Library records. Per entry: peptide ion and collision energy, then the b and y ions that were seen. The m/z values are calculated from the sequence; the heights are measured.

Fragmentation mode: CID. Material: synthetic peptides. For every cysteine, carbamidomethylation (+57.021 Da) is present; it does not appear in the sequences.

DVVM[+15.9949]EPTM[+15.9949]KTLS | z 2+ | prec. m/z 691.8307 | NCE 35
215.1026 ... 21 [b2] | 219.1339 ... 31 [y2] | 314.1711 ... 36 [b3] | 320.1816 ... 11 [y3] | 397.2098 ... 5 [y7^2+]
448.2766 ... 46 [y4] | 461.2065 ... 79 [b4] | 532.2436 ... 98 [b9^2+] | 535.2488 ... 44 [y9^2+] | 582.7674 ... 820 [b10^2+]
584.7830 ... 117 [y10^2+] | 590.2490 ... 229 [b5] | 595.3120 ... 35 [y5] | 634.3173 ... 94 [y11^2+] | 639.3094 ... 999 [b11^2+]
696.3597 ... 2 [y6] | 788.3495 ... 26 [b7] | 793.4124 ... 160 [y7] | 922.4550 ... 85 [y8] | 935.3849 ... 75 [b8]
1063.4799 ... 61 [b9] | 1069.4904 ... 52 [y9] | 1164.5275 ... 284 [b10] | 1168.5588 ... 9 [y10] | 1267.6272 ... 1 [y11]
1277.6116 ... 5 [b11]

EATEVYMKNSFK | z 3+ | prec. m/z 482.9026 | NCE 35
147.1128 ... 8 [y1] | 191.1103 ... 2 [y3^2+] | 201.0870 ... 15 [b2] | 248.1317 ... 2 [y4^2+] | 294.1812 ... 5 [y2]
302.1347 ... 5 [b3] | 312.1792 ... 78 [y5^2+] | 377.6995 ... 54 [y6^2+] | 381.2133 ... 11 [y3] | 431.1772 ... 8 [b4]
459.2311 ... 999 [y7^2+] | 476.7259 ... 155 [b8^2+] | 495.2562 ... 40 [y4] | 508.7653 ... 791 [y8^2+] | 573.2866 ... 404 [y9^2+]
577.2634 ... 4 [b10^2+] | 623.8105 ... 221 [y10^2+] | 650.7975 ... 5 [b11^2+] | 659.3290 ... 10 [y11^2+] | 693.3090 ... 4 [b6]
754.3916 ... 3 [y6] | 1145.5659 ... 2 [y9]

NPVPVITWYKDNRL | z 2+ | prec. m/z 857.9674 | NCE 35
288.2030 ... 4 [y2] | 311.1714 ... 132 [b3] | 402.2459 ... 139 [y3] | 408.2242 ... 4 [b4] | 507.2926 ... 14 [b5]
517.2729 ... 41 [y4] | 548.2827 ... 5 [y8^2+] | 604.8248 ... 28 [y9^2+] | 620.3766 ... 24 [b6] | 645.3679 ... 49 [y5]
654.3589 ... 8 [y10^2+] | 657.3481 ... 3 [b11^2+] | 702.8853 ... 664 [y11^2+] | 714.3695 ... 2 [b12^2+] | 721.4243 ... 20 [b7]
752.4196 ... 262 [y12^2+] | 792.4201 ... 105 [b13^2+] | 800.9459 ... 84 [y13^2+] | 808.4312 ... 80 [y6] | 907.5036 ... 13 [b8]
994.5105 ... 81 [y7] | 1070.5669 ... 19 [b9] | 1095.5582 ... 167 [y8] | 1198.6619 ... 20 [b10] | 1208.6422 ... 69 [y9]
1307.7107 ... 25 [y10] | 1313.6888 ... 117 [b11] | 1404.7634 ... 999 [y11] | 1427.7318 ... 4 [b12] | 1503.8318 ... 22 [y12]
1583.8329 ... 1 [b13] | 1600.8846 ... 1 [y13]

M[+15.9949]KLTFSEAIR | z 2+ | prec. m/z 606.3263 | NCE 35
175.1190 ... 14 [y1] | 276.1376 ... 235 [b2] | 288.1610 ... 26 [y5^2+] | 288.2030 ... 26 [y2] | 319.1725 ... 1 [b5^2+]
359.2401 ... 70 [y3] | 389.2217 ... 341 [b3] | 412.2191 ... 13 [y7^2+] | 427.2098 ... 31 [b7^2+] | 488.2827 ... 131 [y4]
490.2694 ... 93 [b4] | 519.2704 ... 20 [b9^2+] | 532.8086 ... 43 [y9^2+] | 575.3148 ... 226 [y5] | 637.3378 ... 46 [b5]
722.3832 ... 273 [y6] | 724.3698 ... 137 [b6] | 823.4308 ... 999 [y7] | 853.4124 ... 41 [b7] | 924.4495 ... 20 [b8]
936.5149 ... 702 [y8] | 1037.5336 ... 55 [b9] | 1064.6099 ... 60 [y9]

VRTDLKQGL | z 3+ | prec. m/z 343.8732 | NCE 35
128.5920 ... 3 [b2^2+] | 132.1019 ... 86 [y1] | 179.1159 ... 3 [b3^2+] | 189.1234 ... 60 [y2] | 223.1421 ... 26 [y4^2+]
236.6293 ... 146 [b4^2+] | 256.1768 ... 100 [b2] | 279.6841 ... 208 [y5^2+] | 293.1714 ... 176 [b5^2+] | 317.1819 ... 150 [y3]
357.2189 ... 111 [b6^2+] | 357.2245 ... 111 [b3] | 387.7214 ... 129 [y7^2+] | 421.2481 ... 63 [b7^2+] | 445.2769 ... 435 [y4]
449.7589 ... 999 [b8^2+] | 465.7720 ... 117 [y8^2+] | 472.2514 ... 531 [b4] | 558.3610 ... 73 [y5] | 585.3355 ... 142 [b5]
673.3879 ... 2 [y6] | 713.4304 ... 25 [b6] | 774.4356 ... 1 [y7]

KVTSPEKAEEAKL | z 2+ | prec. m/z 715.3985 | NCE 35
228.1707 ... 14 [b2] | 260.1969 ... 44 [y2] | 329.2183 ... 28 [b3] | 331.2340 ... 76 [y3] | 416.2504 ... 38 [b4]
421.2425 ... 1 [b8^2+] | 459.2505 ... 3 [y8^2+] | 460.2766 ... 26 [y4] | 485.7638 ... 9 [b9^2+] | 507.7769 ... 59 [y9^2+]
513.3031 ... 8 [b5] | 550.2852 ... 13 [b10^2+] | 551.2930 ... 18 [y10^2+] | 585.8037 ... 162 [b11^2+] | 589.3192 ... 24 [y5]
601.8168 ... 124 [y11^2+] | 642.3457 ... 92 [b6] | 649.8512 ... 999 [b12^2+] | 651.3510 ... 186 [y12^2+] | 660.3563 ... 51 [y6]
770.4407 ... 54 [b7] | 788.4512 ... 53 [y7] | 841.4778 ... 37 [b8] | 917.4938 ... 9 [y8] | 970.5204 ... 141 [b9]
1014.5466 ... 194 [y9] | 1099.5630 ... 239 [b10] | 1101.5786 ... 93 [y10] | 1170.6001 ... 319 [b11] | 1202.6263 ... 166 [y11]
1298.6951 ... 1 [b12] | 1301.6947 ... 30 [y12]

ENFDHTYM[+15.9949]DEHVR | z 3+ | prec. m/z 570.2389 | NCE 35
175.1190 ... 119 [y1] | 206.1268 ... 84 [y3^2+] | 244.0928 ... 75 [b2] | 270.6481 ... 230 [y4^2+] | 274.1874 ... 159 [y2]
322.1272 ... 12 [b5^2+] | 328.1616 ... 59 [y5^2+] | 391.1612 ... 37 [b3] | 401.6793 ... 255 [y6^2+] | 411.2463 ... 271 [y3]
454.1827 ... 32 [b7^2+] | 483.2109 ... 215 [y7^2+] | 506.1881 ... 83 [b4] | 533.7347 ... 299 [y8^2+] | 540.2889 ... 133 [y4]
585.2139 ... 10 [b9^2+] | 602.2642 ... 443 [y9^2+] | 643.2471 ... 31 [b5] | 649.7352 ... 36 [b10^2+] | 655.3158 ... 340 [y5]
659.7776 ... 450 [y10^2+] | 718.2646 ... 54 [b11^2+] | 733.3119 ... 999 [y11^2+] | 744.2947 ... 27 [b6] | 767.7988 ... 105 [b12^2+]
790.3334 ... 96 [y12^2+] | 802.3512 ... 127 [y6] | 907.3581 ... 16 [b7] | 965.4146 ... 26 [y7] | 1066.4623 ... 10 [y8]
1169.4204 ... 36 [b9] | 1203.5211 ... 2 [y9] | 1298.4630 ... 4 [b10]

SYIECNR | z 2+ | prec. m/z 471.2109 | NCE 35
175.1190 ... 8 [y1] | 251.1026 ... 482 [b2] | 289.1619 ... 34 [y2] | 346.1632 ... 273 [y5^2+] | 364.1867 ... 194 [b3]
427.6949 ... 44 [y6^2+] | 449.1925 ... 220 [y3] | 493.2293 ... 63 [b4] | 578.2351 ... 618 [y4] | 653.2599 ... 13 [b5]
691.3192 ... 999 [y5] | 767.3029 ... 8 [b6] | 854.3825 ... 2 [y6]

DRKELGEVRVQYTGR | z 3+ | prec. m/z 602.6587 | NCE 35
175.1190 ... 15 [y1] | 232.1404 ... 7 [y2] | 265.1401 ... 2 [b4^2+] | 272.1353 ... 21 [b2] | 333.1881 ... 9 [y3]
350.1928 ... 1 [b6^2+] | 362.1928 ... 7 [y6^2+] | 400.2303 ... 28 [b3] | 440.2434 ... 12 [y7^2+] | 464.2484 ... 29 [b8^2+]
489.7776 ... 999 [y8^2+] | 496.2514 ... 53 [y4] | 529.2729 ... 61 [b4] | 542.2989 ... 50 [b9^2+] | 554.2989 ... 34 [y9^2+]
582.8096 ... 121 [y10^2+] | 624.3100 ... 31 [y5] | 639.3517 ... 147 [y11^2+] | 642.3569 ... 15 [b5] | 655.8624 ... 28 [b11^2+]
699.3784 ... 36 [b6] | 703.8730 ... 108 [y12^2+] | 723.3784 ... 70 [y6] | 737.3940 ... 20 [b12^2+] | 767.9205 ... 208 [y13^2+]
787.9179 ... 24 [b13^2+] | 816.4286 ... 64 [b14^2+] | 828.4210 ... 236 [b7] | 927.4894 ... 13 [b8] | 978.5479 ... 1 [y8]
1083.5906 ... 1 [b9] | 1107.5906 ... 1 [y9] | 1310.7175 ... 1 [b11] | 1406.7386 ... 1 [y12]

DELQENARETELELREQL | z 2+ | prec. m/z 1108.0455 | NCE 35
358.1609 ... 4 [b3] | 389.2031 ... 6 [y3] | 486.2195 ... 5 [b4] | 543.2465 ... 1 [b9^2+] | 545.3042 ... 60 [y4]
615.2620 ... 7 [b5] | 630.3275 ... 1 [y10^2+] | 658.2917 ... 259 [b11^2+] | 658.3882 ... 259 [y5] | 708.3781 ... 8 [y11^2+]
714.8337 ... 4 [b12^2+] | 729.3050 ... 2 [b6] | 743.8966 ... 37 [y12^2+] | 779.3550 ... 7 [b13^2+] | 787.4308 ... 51 [y6]
800.9181 ... 184 [y13^2+] | 835.8970 ... 3 [b14^2+] | 865.4394 ... 31 [y14^2+] | 900.5149 ... 148 [y7] | 913.9476 ... 91 [b15^2+]
929.4687 ... 54 [y15^2+] | 956.4432 ... 34 [b8] | 978.4689 ... 120 [b16^2+] | 986.0107 ... 271 [y16^2+] | 1029.5575 ... 41 [y8]
1042.4982 ... 217 [b17^2+] | 1050.5320 ... 999 [y17^2+] | 1085.4858 ... 71 [b9] | 1130.6052 ... 64 [y9] | 1186.5334 ... 17 [b10]
1259.6478 ... 60 [y10] | 1315.5760 ... 119 [b11] | 1415.7489 ... 3 [y11] | 1428.6602 ... 56 [b12] | 1486.7860 ... 5 [y12]
1557.7028 ... 233 [b13] | 1600.8290 ... 5 [y13] | 1670.7867 ... 35 [b14] | 1729.8715 ... 1 [y14] | 1826.8879 ... 11 [b15]
1857.9301 ... 1 [y15]

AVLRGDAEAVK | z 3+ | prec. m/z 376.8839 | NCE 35
147.1128 ... 8 [y1] | 159.1128 ... 1 [y3^2+] | 171.1128 ... 249 [b2] | 220.6526 ... 11 [b4^2+] | 223.6341 ... 1 [y4^2+]
246.1812 ... 3 [y2] | 249.1634 ... 1 [b5^2+] | 259.1526 ... 20 [y5^2+] | 284.1969 ... 7 [b3] | 306.6768 ... 8 [b6^2+]
317.2183 ... 28 [y3] | 342.1954 ... 6 [b7^2+] | 345.1768 ... 1 [y7^2+] | 440.2980 ... 1 [b4] | 442.2352 ... 21 [b9^2+]
446.2609 ... 17 [y4] | 479.7694 ... 999 [y9^2+] | 491.7694 ... 6 [b10^2+] | 497.3195 ... 1 [b5] | 517.2980 ... 18 [y5]
529.3036 ... 218 [y10^2+] | 612.3464 ... 6 [b6] | 632.3250 ... 1 [y6] | 683.3835 ... 4 [b7] | 689.3464 ... 8 [y7]
812.4261 ... 7 [b8] | 883.4632 ... 2 [b9]

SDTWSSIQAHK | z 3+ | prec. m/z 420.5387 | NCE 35
147.1128 ... 34 [y1] | 178.1080 ... 2 [y3^2+] | 203.0663 ... 266 [b2] | 242.1373 ... 24 [y4^2+] | 284.1717 ... 13 [y2]
298.6794 ... 39 [y5^2+] | 304.1139 ... 47 [b3] | 342.1954 ... 43 [y6^2+] | 355.2088 ... 43 [y3] | 385.7114 ... 257 [y7^2+]
478.7511 ... 249 [y8^2+] | 483.2674 ... 88 [y4] | 490.1932 ... 12 [b4] | 529.2749 ... 999 [y9^2+] | 557.2516 ... 78 [b10^2+]
586.7884 ... 138 [y10^2+] | 596.3515 ... 9 [y5] | 664.2573 ... 5 [b6] | 683.3835 ... 15 [y6] | 770.4155 ... 40 [y7]
777.3414 ... 1 [b7] | 905.4000 ... 1 [b8] | 956.4948 ... 1 [y8] | 976.4371 ... 1 [b9]

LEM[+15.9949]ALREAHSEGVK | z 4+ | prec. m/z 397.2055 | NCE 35
123.5942 ... 1 [y2^2+] | 147.1128 ... 32 [y1] | 152.1050 ... 7 [y3^2+] | 219.4503 ... 4 [y6^3+] | 243.1293 ... 114 [y7^3+]
243.1339 ... 114 [b2] | 246.1812 ... 5 [y2] | 260.1423 ... 63 [y5^2+] | 286.1435 ... 25 [y8^3+] | 303.2027 ... 31 [y3]
328.6718 ... 11 [y6^2+] | 338.1772 ... 14 [y9^3+] | 356.5149 ... 100 [b9^3+] | 364.1903 ... 75 [y7^2+] | 365.6995 ... 22 [b6^2+]
375.8719 ... 39 [y10^3+] | 385.5256 ... 173 [b10^3+] | 390.1693 ... 29 [b3] | 428.7116 ... 29 [y8^2+] | 430.2207 ... 35 [b7^2+]
432.2453 ... 21 [y4] | 447.5470 ... 32 [b12^3+] | 448.5627 ... 999 [y12^3+] | 461.2065 ... 9 [b4] | 465.7393 ... 213 [b8^2+]
480.5698 ... 34 [b13^3+] | 491.5769 ... 742 [y13^3+] | 506.7621 ... 6 [y9^2+] | 519.2773 ... 78 [y5] | 534.2687 ... 32 [b9^2+]
563.3042 ... 7 [y10^2+] | 574.2905 ... 1 [b5] | 577.7848 ... 7 [b10^2+] | 598.8228 ... 21 [y11^2+] | 656.3362 ... 10 [y6]
670.8168 ... 66 [b12^2+] | 672.3405 ... 10 [y12^2+] | 727.3734 ... 1 [y7] | 730.3916 ... 4 [b6] | 856.4159 ... 1 [y8]
930.4713 ... 6 [b8] | 1067.5303 ... 1 [b9]